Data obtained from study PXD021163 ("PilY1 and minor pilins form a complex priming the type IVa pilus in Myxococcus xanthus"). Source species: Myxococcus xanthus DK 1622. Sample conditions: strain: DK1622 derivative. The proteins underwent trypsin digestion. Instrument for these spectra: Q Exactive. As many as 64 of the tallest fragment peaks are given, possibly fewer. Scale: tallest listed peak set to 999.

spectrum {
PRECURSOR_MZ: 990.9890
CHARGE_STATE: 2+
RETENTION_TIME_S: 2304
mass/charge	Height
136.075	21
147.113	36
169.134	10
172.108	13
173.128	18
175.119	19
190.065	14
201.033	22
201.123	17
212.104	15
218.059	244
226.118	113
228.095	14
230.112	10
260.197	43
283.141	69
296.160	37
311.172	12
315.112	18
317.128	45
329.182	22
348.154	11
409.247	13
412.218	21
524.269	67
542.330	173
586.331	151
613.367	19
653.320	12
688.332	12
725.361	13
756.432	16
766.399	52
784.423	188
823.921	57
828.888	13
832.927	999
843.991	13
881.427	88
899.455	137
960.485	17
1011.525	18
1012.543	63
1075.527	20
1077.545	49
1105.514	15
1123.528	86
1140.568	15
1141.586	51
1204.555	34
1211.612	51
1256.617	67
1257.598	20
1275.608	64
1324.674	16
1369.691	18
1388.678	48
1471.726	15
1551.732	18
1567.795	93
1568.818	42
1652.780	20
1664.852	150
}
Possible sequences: {"GC(cam)VPPTLDELDGNAPGQIK": "high"}
Monoisotopic mass: 1979.9622 Da | Explained intensity: 65% | Cleavages seen: 12 of 18 | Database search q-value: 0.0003 | Species: Myxococcus xanthus | Precursor neutral mass: 1979.963 Da | Order not shown by the fragments: G1-C2, P5-T6, D11-N13, P15-Q17
Fragment annotation: 832.93 = y16^2, 218.06 = b2, 542.33 = y5, 1664.85 = y16, 899.46 = y9, 226.12 = internal APG, 1567.80 = y15, 283.14 = internal NAP, 524.27 = internal PPTLD, 1256.62 = y12, 1012.54 = y10, 823.92 = y16-18^2, 1141.59 = y11, 317.13 = b3, 260.20 = y2, 296.16 = internal PPT, 147.11 = y1, 613.37 = y6, 1369.69 = y13, 190.07 = a2, 409.25 = internal PPTL, 725.36 = b7
Probable second peptide in the scan: TVQTYLAEDGM(ox)GLPTNVR (2+, m/z 990.99): 175.12 = y1, 201.12 = b2, 329.18 = b3, 586.33 = y5, 756.43 = y7, 1075.53 = y10, 1204.56 = y11, 1275.61 = y12, 1388.68 = y13